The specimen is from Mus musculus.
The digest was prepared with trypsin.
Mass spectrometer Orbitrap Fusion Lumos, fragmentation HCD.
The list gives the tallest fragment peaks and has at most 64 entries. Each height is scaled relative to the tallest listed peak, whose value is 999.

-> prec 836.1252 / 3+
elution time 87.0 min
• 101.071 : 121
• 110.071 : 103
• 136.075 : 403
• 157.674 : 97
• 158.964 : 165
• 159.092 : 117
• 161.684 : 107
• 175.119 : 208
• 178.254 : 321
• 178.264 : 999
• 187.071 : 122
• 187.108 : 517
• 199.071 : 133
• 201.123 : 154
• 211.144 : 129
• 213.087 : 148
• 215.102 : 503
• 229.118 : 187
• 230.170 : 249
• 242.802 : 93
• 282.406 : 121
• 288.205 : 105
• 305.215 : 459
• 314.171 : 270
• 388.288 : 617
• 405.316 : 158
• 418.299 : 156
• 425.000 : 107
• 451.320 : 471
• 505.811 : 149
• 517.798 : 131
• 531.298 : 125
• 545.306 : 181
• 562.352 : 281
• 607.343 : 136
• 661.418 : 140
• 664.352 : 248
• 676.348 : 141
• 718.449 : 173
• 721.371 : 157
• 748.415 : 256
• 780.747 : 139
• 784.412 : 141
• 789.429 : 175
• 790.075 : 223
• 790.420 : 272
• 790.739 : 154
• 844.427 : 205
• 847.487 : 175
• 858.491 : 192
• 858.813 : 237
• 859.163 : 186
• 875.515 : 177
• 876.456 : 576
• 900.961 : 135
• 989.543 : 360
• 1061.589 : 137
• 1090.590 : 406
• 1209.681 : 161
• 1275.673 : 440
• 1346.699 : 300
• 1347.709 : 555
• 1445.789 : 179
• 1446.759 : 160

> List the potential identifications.
DVVEK(+304.21)GEVAGQTLSLMEQLR (99%)

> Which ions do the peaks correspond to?
876.456 y7, 187.108 a2, 215.102 b2, 305.215 tag ion, 1275.673 y11, 1090.590 y9, 989.543 y8, 1346.699 y12, 314.171 b3, 748.415 internal EK(+304.21)GE, 175.119 y1, 858.491 b5-NH3, 545.306 y4, 1445.789 y13, 875.515 b5, 789.429 y6, 676.348 y5, 661.418 internal VEK(+304.21), 1061.589 b7, 607.343 b9-H2O 2+, 531.298 b7 2+, 101.071 Imm-Q, 288.205 y2